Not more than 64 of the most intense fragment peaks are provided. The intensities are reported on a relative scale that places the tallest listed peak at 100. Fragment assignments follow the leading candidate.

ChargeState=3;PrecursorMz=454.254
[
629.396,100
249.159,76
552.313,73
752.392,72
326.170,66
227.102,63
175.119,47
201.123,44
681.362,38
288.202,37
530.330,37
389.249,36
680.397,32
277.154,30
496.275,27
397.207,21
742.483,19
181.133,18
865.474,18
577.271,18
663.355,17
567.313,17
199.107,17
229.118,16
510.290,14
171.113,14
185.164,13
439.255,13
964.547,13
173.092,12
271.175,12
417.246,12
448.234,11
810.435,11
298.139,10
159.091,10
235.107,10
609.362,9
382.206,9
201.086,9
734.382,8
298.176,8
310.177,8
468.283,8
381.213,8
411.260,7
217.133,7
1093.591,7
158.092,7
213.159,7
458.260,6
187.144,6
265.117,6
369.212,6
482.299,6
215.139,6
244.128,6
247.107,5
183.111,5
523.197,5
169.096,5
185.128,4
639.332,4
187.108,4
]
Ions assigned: 175.119 y1 +R; 288.202 y2 +I; 389.249 y3 +T; 552.313 y4 +Y; 681.362 y5 +E; 752.392 y6 +A; 865.474 y7 +I; 964.547 y8 +V; 1093.591 y9 +E; 171.113 b2 +VA; 397.207 b4 +PE; 496.275 b5 +V; 609.362 b6 +I; 680.397 b7 +A; 158.092 y1-NH3; 271.175 y2-NH3; 734.382 y6-H2O; 369.212 a4; 468.283 a5; 298.139 internal APE; 326.170 internal PEV; 439.255 internal PEVI; 510.290 internal PEVIA; 639.332 internal PEVIAE
Leading candidate: VAPEVIAEYTIR
Certainty: confident
Other contenders: nothing close
PTMs: none
Matched intensity: 47%
Backbone bonds with an ion: 10 of 11
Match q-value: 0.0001
Measured neutral mass: 1359.740 Da
Order not fixed by the main ion series: V1-A2

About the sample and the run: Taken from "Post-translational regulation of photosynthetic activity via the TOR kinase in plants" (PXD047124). The sample was sourced from Nicotiana benthamiana. Recorded for this sample: material: leaf; treatment: biotin labelling; time: 2 h; extract: streptavidin enrichment of biotinylated proteins. Digestion enzyme: trypsin. The measurements used Q Exactive as the mass spectrometer and HCD for fragmentation.